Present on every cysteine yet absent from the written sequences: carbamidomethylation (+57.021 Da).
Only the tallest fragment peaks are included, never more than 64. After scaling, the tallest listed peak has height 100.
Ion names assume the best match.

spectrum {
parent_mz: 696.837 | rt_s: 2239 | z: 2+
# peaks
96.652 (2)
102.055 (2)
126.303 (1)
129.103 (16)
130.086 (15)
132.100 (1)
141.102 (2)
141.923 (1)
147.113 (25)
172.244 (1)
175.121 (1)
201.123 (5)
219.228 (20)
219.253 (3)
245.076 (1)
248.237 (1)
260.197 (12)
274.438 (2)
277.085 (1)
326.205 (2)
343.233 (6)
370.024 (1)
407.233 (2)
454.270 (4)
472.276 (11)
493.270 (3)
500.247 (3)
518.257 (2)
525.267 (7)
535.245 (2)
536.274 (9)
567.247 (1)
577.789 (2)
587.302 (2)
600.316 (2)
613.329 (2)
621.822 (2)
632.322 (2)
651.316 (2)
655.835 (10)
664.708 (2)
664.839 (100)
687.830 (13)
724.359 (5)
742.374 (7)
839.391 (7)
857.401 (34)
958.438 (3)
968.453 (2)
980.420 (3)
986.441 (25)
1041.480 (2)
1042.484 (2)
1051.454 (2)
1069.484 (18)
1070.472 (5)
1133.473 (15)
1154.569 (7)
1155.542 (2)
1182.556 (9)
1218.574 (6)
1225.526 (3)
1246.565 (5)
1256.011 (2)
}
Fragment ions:
m/z 147.113: y1+ +K
m/z 260.197: y2+ +I
m/z 407.233: y3+ +M(+15.99)
m/z 536.274: y4+ +E
m/z 525.267: y8++
m/z 632.322: y10++ +VD
m/z 500.247: b4+
m/z 613.329: b5+ +L
m/z 742.374: b6+ +E
m/z 857.401: b7+ +D
m/z 986.441: b8+ +E
m/z 1133.473: b9+ +M(+15.99)
m/z 567.247: b9++
m/z 1246.565: b10+ +I
m/z 129.103: y1-H2O+
m/z 130.086: y1-NH3+
m/z 343.233: y3-CH4SO+
m/z 472.276: y4-CH4SO+
m/z 587.302: y5-CH4SO+
m/z 493.270: y8-CH4SO++
m/z 600.316: y10-CH4SO++
m/z 724.359: b6-H2O+
m/z 839.391: b7-H2O+
m/z 1069.484: b9-CH4SO+
m/z 102.055: a1+
m/z 201.123: a2+
m/z 1218.574: a10+
m/z 664.839: prec-CH4SO++
m/z 687.830: prec-H2O++
m/z 245.076: int(ED)
m/z 277.085: int(EM(+15.99))
Ranking:
1. EVDRLEDEM(+15.99)IK - 0.99
Modifications: oxidation on M9
Calculated monoisotopic mass: 1391.6602 Da
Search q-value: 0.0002

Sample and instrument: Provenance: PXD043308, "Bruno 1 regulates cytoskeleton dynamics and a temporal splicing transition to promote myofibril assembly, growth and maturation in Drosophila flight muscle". Source species: Drosophila melanogaster. Digestion of the proteins employed trypsin. Setup: Q Exactive HF, HCD.